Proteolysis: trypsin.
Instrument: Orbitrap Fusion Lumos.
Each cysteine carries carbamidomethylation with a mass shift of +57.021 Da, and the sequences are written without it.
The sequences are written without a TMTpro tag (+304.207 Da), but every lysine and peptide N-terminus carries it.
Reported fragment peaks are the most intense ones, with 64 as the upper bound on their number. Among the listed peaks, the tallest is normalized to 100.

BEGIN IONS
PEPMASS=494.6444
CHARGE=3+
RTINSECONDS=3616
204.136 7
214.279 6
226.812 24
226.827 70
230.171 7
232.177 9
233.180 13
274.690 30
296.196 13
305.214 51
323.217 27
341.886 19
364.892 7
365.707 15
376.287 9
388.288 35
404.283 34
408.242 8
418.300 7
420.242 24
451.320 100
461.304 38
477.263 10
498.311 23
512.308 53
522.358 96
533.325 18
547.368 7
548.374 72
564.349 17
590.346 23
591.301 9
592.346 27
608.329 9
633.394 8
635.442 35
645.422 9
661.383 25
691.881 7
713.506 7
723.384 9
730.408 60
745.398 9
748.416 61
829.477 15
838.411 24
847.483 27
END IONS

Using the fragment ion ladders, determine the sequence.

The 3+ precursor ion, m/z 494.6444, has neutral mass 1480.911 Da.

Take water plus a proton (19.018) as the start and read the y series from the C-terminus:
y1 451.320: +432.302 = K(+304.21)
y2 522.358: +71.038 = A
y3 635.442: +113.084 = L/I
Last y -> MH+ (whole peptide): 846.48 = a gap (residues unknown)

b series from the N-terminal end, starting value H+ (1.007):
b1 404.283: +403.276 = V with the terminal +304.21
b2 533.325: +129.042 = E
b3 590.346: +57.021 = G
b4 661.383: +71.037 = A
b5 748.416: +87.033 = S
b6 847.483: +99.067 = V
Remainder from the last b ion to MH+ minus water: 616.43 = a gap (residues unknown)

Result: VEGASVLAK, 1480.911 Da (calculated). The ladders do not distinguish L from I.

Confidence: near certain
Explained peaks:
ion	m/z
intact tag	305.21
a1	376.29
b1	404.28
y1	451.32
y2	522.36
b2	533.33
b3	590.35
y3	635.44
b4	661.38
b5-18	730.41
b5	748.42
b6-18	829.48
b6	847.48